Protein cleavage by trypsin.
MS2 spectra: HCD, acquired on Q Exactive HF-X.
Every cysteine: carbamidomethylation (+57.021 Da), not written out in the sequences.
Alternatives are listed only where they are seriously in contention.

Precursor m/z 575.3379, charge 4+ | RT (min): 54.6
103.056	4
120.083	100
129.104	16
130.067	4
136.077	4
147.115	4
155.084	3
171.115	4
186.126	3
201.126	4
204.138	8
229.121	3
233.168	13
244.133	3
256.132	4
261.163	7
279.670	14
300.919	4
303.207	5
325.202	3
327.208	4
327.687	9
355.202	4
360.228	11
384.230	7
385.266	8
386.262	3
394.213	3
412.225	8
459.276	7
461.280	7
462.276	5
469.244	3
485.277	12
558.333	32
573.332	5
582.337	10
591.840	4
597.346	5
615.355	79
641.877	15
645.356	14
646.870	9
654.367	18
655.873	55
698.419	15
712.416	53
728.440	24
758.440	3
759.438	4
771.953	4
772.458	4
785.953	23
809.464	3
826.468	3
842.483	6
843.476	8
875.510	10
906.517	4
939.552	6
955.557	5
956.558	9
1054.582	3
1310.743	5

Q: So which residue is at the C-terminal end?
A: Lysine (K).

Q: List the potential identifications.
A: AGLKDPARPIGSFIFLGPTGVGK (99%)

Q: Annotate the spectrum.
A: 147.115: y1 +K, 204.138: y2 +G, 303.207: y3 +V, 360.228: y4 +G, 461.280: y5 +T, 558.333: y6 +P, 279.670: y6²⁺, 615.355: y7 +G, 728.440: y8 +L, 875.510: y9 +F, 485.277: b5, 582.337: b12²⁺, 1310.743: b13 +F, 655.873: b13²⁺, 712.416: b14²⁺ +I, 785.953: b15²⁺ +F, 129.104: y1-H2O, 186.126: y2-H2O, 597.346: y7-H2O, 573.332: b12-H2O²⁺, 646.870: b13-H2O²⁺, 155.084: internal GP, 171.115: internal GL, 233.168: internal FI-CO, 244.133: internal KD, 256.132: internal GPT, 261.163: internal FI, 325.202: internal PAR, 355.202: internal PIGS, 412.225: internal KDPA, 120.083: immonium F